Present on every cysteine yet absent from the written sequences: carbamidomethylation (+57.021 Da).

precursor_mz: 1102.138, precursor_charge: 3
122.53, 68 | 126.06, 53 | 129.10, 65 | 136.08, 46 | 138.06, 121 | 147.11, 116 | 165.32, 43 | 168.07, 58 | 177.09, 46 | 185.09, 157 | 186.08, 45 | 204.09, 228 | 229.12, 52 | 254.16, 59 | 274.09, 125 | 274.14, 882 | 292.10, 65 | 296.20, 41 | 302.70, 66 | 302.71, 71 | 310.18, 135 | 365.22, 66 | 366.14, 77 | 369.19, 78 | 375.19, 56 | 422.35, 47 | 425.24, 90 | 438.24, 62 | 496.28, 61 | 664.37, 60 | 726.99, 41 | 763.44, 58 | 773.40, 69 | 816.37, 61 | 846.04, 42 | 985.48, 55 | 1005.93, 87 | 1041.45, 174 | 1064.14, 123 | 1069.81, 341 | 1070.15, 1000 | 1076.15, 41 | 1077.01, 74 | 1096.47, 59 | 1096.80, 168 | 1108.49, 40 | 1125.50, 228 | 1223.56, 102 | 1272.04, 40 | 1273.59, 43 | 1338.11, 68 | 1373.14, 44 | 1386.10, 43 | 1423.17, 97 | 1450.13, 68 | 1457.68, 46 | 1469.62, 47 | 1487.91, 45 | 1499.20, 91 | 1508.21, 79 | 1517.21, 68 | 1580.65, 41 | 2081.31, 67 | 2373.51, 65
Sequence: RPDIQYPDATDEDITSHMES[+79.9663]EELNGAYK (35%); or RPDIQYPDAT[+79.9663]DEDITSHMESEELNGAYK (25%); or RPDIQYPDATDEDITS[+79.9663]HMESEELNGAYK (25%); or RPDIQYPDATDEDIT[+79.9663]SHMESEELNGAYK (10%)
Same sequence; the site is what is uncertain.
Protein's organism: Homo sapiens
Precursor neutral mass: 3303.392 Da
Explained peaks, taking the likeliest candidate:
122.53, 68 = unassigned | 126.06, 53 = unassigned | 129.10, 65 = y1-H2O | 136.08, 46 = immonium Y | 138.06, 121 = unassigned | 147.11, 116 = y1 | 165.32, 43 = unassigned | 168.07, 58 = unassigned | 177.09, 46 = unassigned | 185.09, 157 = unassigned | 186.08, 45 = unassigned | 204.09, 228 = unassigned | 229.12, 52 = unassigned | 254.16, 59 = b2 | 274.09, 125 = unassigned | 274.14, 882 = unassigned | 292.10, 65 = unassigned | 296.20, 41 = unassigned | 302.70, 66 = unassigned | 302.71, 71 = unassigned | 310.18, 135 = y2 | 365.22, 66 = unassigned | 366.14, 77 = unassigned | 369.19, 78 = b3 | 375.19, 56 = unassigned | 422.35, 47 = unassigned | 425.24, 90 = unassigned | 438.24, 62 = y4 | 496.28, 61 = unassigned | 664.37, 60 = unassigned | 726.99, 41 = unassigned | 763.44, 58 = unassigned | 773.40, 69 = b6 | 816.37, 61 = unassigned | 846.04, 42 = unassigned | 985.48, 55 = b8 | 1005.93, 87 = unassigned | 1041.45, 174 = unassigned | 1064.14, 123 = unassigned | 1069.81, 341 = unassigned | 1070.15, 1000 = unassigned | 1076.15, 41 = unassigned | 1077.01, 74 = unassigned | 1096.47, 59 = p-NH3 3+ | 1096.80, 168 = p-NH3 3+ 13C | 1108.49, 40 = unassigned | 1125.50, 228 = unassigned | 1223.56, 102 = unassigned | 1272.04, 40 = unassigned | 1273.59, 43 = unassigned | 1338.11, 68 = unassigned | 1373.14, 44 = unassigned | 1386.10, 43 = unassigned | 1423.17, 97 = unassigned | 1450.13, 68 = unassigned | 1457.68, 46 = unassigned | 1469.62, 47 = unassigned | 1487.91, 45 = unassigned | 1499.20, 91 = unassigned | 1508.21, 79 = unassigned | 1517.21, 68 = unassigned | 1580.65, 41 = unassigned | 2081.31, 67 = unassigned | 2373.51, 65 = unassigned

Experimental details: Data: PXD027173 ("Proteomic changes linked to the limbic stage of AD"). Sample origin: Homo sapiens. Recorded for this sample: material: brain tissue, hippocampal formation; clinical group: Alzheimer's disease (Braak stage III-IV); extract: Fe(III)-IMAC phosphopeptide enrichment. The proteins underwent trypsin digestion. These are HCD spectra acquired on Q Exactive HF.